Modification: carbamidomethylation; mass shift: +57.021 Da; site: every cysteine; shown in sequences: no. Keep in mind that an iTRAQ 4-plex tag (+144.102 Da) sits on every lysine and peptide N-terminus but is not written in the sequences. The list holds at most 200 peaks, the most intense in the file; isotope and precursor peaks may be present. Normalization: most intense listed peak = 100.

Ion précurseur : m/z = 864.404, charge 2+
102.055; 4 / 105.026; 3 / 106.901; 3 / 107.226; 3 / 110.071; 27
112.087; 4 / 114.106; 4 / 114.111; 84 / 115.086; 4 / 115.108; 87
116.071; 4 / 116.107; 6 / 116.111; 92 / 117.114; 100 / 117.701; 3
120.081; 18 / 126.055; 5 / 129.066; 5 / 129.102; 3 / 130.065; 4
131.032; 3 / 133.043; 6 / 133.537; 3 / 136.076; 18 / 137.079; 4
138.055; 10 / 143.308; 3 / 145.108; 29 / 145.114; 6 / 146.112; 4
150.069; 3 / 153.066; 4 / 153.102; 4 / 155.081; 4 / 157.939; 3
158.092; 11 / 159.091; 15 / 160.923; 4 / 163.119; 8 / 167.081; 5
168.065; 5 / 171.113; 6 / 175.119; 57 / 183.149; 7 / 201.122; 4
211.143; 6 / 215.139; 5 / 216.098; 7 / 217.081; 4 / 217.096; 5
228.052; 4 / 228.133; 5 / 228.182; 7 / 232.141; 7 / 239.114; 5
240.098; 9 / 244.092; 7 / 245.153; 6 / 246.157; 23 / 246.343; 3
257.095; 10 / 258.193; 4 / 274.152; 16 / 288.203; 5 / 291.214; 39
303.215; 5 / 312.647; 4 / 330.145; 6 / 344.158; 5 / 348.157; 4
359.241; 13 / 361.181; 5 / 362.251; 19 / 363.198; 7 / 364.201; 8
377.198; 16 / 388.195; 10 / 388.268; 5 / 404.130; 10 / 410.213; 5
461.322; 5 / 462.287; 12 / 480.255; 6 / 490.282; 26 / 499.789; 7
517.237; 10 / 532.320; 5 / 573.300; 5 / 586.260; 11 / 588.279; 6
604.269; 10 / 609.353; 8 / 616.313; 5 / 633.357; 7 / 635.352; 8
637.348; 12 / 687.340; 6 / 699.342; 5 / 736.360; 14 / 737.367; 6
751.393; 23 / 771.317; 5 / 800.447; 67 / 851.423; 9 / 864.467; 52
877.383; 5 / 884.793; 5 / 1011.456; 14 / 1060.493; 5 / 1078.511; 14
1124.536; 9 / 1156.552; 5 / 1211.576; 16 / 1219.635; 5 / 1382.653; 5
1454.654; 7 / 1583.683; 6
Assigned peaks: 175.119 y1 +R | 288.203 y2 +I | 359.241 y3 +A | 635.352 y5 +FE | 851.423 y7 +SE | 1011.456 y8 +C | 1124.536 y9 +I | 1211.576 y10 +S | 1454.654 y12 +NE | 274.152 b1 +E | 388.195 b2 +N | 517.237 b3 +E | 604.269 b4 +S | 877.383 b6 +IC | 158.092 y1-NH3 | 586.260 b4-H2O | 699.342 b5-H2O | 246.157 a1 | 330.145 internal FEA-H2O | 348.157 internal FEA | 102.055 immonium E | 112.087 immonium R-NH3 | 120.081 immonium F | 133.043 immonium C(cam) | 145.108 intact tag | 114.106 reporter ion | 114.111 reporter ion | 115.108 reporter ion | 116.107 reporter ion | 116.111 reporter ion | 117.114 reporter ion | 146.112 intact tag 13C
Assignment: ENESICSEFEAIR
Probability correct: 99%
Modified residues: only the fixed ones
Molecular formula: C69[13C]3H114N19[15N]O27S
Calculated monoisotopic mass: 1726.7954 Da
Matched intensity: 48%
Bonds covered: 10 of 12
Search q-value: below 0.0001
Protein match: Dynein axonemal heavy chain 12 (Dnah12, Q3V0Q1)
Protein's organism: Mus musculus
Order not shown by the fragments: S7-E8, F9-E10

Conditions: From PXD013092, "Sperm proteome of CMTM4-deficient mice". The material is from Mus musculus. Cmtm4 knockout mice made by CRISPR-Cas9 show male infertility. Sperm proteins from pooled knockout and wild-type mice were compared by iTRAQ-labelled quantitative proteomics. Sample details: material: sperm; itraq mix: Cmtm4 knockout and wild type. Enzyme used for proteolysis: trypsin. Measured on Q Exactive.